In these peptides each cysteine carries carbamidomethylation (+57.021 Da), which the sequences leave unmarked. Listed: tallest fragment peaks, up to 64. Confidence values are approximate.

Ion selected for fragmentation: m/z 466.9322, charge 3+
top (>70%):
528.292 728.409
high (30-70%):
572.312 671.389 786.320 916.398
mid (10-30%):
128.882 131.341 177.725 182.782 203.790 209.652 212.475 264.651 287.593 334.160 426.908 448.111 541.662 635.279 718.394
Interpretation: SRLNTVLSPQQR 0.90
Modifications: none; Chemical formula: C58H103N21O19; Calculated monoisotopic mass: 1397.7739 Da; Mass error: +0.6 ppm; Explained intensity: 41%; Bond coverage: 3 of 11; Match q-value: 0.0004; Species: Ferrimicrobium acidiphilum; Precursor neutral mass: 1397.775 Da; Residues whose order the peaks leave open: S1-T5, L7-S8, P9-R12
Ion assignments: 264.651 y4 2+ | 528.292 y4 | 572.312 b5 | 671.389 b6 | 728.409 y6

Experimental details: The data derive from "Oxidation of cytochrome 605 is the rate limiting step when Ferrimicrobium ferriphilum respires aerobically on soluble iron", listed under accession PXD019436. The sample was obtained from Ferrimicrobium acidiphilum DSM 19497. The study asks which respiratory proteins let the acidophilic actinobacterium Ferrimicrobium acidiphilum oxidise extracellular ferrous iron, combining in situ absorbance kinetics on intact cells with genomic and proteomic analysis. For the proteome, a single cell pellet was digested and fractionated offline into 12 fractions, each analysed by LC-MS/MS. Recorded for this sample: strain: DSM 19497; material: cells. For digestion, trypsin was used. Which instrument and fragmentation? Orbitrap Fusion and HCD.